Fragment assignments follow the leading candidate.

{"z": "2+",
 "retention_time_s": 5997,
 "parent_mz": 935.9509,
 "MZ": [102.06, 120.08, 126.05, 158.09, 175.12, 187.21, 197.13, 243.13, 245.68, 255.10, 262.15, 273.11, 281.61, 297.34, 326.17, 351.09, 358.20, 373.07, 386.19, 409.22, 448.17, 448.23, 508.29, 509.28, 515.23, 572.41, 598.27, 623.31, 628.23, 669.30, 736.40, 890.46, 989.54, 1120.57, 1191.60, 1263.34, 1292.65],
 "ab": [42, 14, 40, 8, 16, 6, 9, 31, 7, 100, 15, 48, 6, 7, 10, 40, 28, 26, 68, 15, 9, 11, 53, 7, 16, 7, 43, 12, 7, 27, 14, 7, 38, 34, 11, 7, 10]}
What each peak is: E immonium = 102.06 | F immonium = 120.08 | y1-NH3 = 158.09 | y1 = 175.12 | internal-EL = 243.13 | b2-H2O = 255.10 | y2 = 262.15 | b2 = 273.11 | a3 = 358.20 | b3 = 386.19 | y3 = 409.22 | y4 = 508.29 | b4 = 515.23 | b5-H2O = 598.27 | y5 = 623.31 | b6-H2O = 669.30 | y6 = 736.40
Match: (ac)-TELETAM(ox)GMIIDVFSR
Confidence: 0.55
Other contenders: (ac)-TELETAMGM(ox)IIDVFSR (confidence 0.40)
Protein: Protein S100-P (S100P, P25815)
Taxon: Homo sapiens
Observed mass: 1869.887 Da

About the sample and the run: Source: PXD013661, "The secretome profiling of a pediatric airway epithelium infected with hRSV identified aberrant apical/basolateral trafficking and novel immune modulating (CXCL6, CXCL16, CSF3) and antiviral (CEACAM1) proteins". The sample was obtained from Homo sapiens. Sample details: material: well-differentiated pediatric bronchial epithelial cell culture secretome; time: 96 hours post-infection. Digestion enzyme: trypsin. Spectra were recorded on Q Exactive using HCD fragmentation.